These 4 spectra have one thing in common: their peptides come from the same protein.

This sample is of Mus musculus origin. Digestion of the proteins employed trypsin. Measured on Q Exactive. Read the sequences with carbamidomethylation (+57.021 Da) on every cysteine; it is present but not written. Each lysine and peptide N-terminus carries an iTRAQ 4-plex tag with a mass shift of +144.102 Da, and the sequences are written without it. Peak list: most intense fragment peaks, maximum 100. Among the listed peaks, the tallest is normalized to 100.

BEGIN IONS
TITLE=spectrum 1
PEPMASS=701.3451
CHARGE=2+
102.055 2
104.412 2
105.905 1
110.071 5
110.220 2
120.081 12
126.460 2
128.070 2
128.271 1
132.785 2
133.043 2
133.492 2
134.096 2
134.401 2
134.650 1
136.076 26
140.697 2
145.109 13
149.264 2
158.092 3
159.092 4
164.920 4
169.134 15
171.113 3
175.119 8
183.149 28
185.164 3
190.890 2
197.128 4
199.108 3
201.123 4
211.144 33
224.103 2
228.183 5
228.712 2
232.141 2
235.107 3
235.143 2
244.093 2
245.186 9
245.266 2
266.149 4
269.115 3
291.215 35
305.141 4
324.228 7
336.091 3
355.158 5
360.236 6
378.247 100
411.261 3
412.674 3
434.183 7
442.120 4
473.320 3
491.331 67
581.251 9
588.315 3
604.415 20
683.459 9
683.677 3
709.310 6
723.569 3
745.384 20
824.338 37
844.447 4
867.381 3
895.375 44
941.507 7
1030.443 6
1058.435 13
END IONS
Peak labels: 245.186 y2, 305.141 b1, 434.183 b2, 581.251 b3, 709.310 b4, 824.338 b5, 895.375 b6, 1058.435 b7, 867.381 a6, 1030.443 a7, 102.055 E immonium, 120.081 F immonium, 133.043 C(cam) immonium, 136.076 Y immonium, 145.109 intact tag
Rank 1: CEFQDAYVLL (prob. 0.99)

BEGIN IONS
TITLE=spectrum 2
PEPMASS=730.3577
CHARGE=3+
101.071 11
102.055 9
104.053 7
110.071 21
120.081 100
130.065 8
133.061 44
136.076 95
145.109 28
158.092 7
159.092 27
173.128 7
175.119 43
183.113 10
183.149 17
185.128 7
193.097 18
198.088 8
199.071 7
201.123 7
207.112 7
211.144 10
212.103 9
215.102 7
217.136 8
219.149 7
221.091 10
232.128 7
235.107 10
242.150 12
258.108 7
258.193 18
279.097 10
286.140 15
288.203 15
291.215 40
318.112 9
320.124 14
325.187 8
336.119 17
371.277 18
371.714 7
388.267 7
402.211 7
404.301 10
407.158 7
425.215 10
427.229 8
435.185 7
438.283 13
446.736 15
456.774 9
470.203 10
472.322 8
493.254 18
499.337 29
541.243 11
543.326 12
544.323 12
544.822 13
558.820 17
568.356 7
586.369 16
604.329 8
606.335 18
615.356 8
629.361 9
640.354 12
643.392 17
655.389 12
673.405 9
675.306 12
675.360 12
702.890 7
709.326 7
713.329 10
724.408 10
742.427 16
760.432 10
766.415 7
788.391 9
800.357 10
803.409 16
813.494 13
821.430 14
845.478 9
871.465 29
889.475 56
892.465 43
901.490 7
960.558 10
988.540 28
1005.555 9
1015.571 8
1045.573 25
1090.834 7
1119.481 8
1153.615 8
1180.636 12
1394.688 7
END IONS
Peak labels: 133.061 y1, 232.128 y2, 258.193 b1, 371.277 b2, 499.337 b3, 586.369 b4, 673.405 b5, 760.432 b6, 889.475 b7, 988.540 b8, 1045.573 b9, 1394.688 b12, 215.102 y2-NH3, 568.356 b4-H2O, 655.389 b5-H2O, 742.427 b6-H2O, 871.465 b7-H2O, 286.140 int. EVG, 318.112 int. DAM, 320.124 int. GDF, 336.119 int. GYD, 407.158 int. GYDA, 435.185 int. VGYD, 101.071 Q immonium, 102.055 E immonium, 104.053 M immonium, 120.081 F immonium, 136.076 Y immonium, 145.109 intact tag
Rank 1: ILQSSSEVGYDAMLGDFVN (prob. 0.99)

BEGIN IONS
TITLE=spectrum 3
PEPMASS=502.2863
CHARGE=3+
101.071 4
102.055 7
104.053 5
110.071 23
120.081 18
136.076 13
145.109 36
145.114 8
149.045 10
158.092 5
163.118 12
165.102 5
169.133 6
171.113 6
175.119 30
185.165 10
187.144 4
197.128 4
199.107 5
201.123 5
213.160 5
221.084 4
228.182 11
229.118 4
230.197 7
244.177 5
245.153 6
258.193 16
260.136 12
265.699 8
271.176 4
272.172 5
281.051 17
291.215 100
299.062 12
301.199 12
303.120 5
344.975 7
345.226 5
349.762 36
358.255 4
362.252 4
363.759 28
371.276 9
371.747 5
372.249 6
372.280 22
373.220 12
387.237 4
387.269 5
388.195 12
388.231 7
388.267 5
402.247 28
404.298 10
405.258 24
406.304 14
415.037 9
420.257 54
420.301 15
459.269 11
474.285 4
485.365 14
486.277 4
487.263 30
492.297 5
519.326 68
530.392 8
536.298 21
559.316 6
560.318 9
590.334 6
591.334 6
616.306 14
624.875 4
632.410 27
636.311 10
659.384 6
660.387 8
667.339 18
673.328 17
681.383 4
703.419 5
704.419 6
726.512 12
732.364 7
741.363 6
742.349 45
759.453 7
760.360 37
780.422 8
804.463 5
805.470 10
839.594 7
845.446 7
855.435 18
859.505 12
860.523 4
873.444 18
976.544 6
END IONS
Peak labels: 291.215 y1, 420.257 y2, 519.326 y3, 632.410 y4, 260.136 b1, 388.195 b3, 487.263 b4, 616.306 b5, 673.328 b6, 760.360 b7, 873.444 b8, 402.247 y2-H2O, 742.349 b7-H2O, 855.435 b8-H2O, 459.269 a4, 732.364 a7, 845.446 a8, 102.055 E immonium, 145.109 intact tag
Rank 1: N(deam)AGVEGSLIVEK (prob. 0.99)

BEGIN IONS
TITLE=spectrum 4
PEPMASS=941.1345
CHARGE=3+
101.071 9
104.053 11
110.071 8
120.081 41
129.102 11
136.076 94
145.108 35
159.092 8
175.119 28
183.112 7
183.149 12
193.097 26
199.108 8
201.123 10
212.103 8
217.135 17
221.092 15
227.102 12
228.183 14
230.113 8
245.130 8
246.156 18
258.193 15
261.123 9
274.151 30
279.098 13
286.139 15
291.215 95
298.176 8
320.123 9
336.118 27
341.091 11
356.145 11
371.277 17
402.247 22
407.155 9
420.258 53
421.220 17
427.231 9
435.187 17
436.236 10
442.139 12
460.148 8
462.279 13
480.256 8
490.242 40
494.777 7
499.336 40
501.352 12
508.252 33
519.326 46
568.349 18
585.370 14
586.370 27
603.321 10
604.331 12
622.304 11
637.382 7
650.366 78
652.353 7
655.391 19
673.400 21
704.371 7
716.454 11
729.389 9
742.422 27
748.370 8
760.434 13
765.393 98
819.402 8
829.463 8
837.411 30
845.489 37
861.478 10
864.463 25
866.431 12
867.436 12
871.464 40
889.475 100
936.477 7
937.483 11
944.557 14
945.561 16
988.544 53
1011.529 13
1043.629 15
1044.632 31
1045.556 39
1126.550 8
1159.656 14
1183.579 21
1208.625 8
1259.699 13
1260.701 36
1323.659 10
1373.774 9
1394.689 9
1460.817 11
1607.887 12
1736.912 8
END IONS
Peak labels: 291.215 y1, 420.258 y2, 519.326 y3, 650.366 y4, 765.393 y5, 864.463 y6, 1011.529 y7, 1126.550 y8, 1183.579 y9, 258.193 b1, 371.277 b2, 499.336 b3, 586.370 b4, 673.400 b5, 760.434 b6, 889.475 b7, 988.544 b8, 1045.556 b9, 1208.625 b10, 1323.659 b11, 1394.689 b12, 402.247 y2-H2O, 748.370 y5-NH3, 655.391 b5-H2O, 742.422 b6-H2O, 871.464 b7-H2O, 861.478 a7, 193.097 int. GY-CO, 217.135 int. ML-CO, 221.092 int. GY, 245.130 int. ML, 279.098 int. YD, 286.139 int. EVG, 320.123 int. GDF, 336.118 int. GYD, 407.155 int. GYDA, 435.187 int. VGYD, 101.071 Q immonium, 104.053 M immonium, 120.081 F immonium, 136.076 Y immonium, 145.108 intact tag
Rank 1: ILQSSSEVGYDAMLGDFVN(deam)MVEK (prob. 0.99)

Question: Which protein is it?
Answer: 60 kDa heat shock protein, mitochondrial (Hspd1, P63038).

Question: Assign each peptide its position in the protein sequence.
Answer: CEFQDAYVLL (237-246), NAGVEGSLIVEK (482-493), ILQSSSEVGYDAMLGDFVN (494-512), ILQSSSEVGYDAMLGDFVNMVEK (494-516).

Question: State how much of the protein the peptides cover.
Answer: The protein has 573 residues and they cover 45 of them (8%).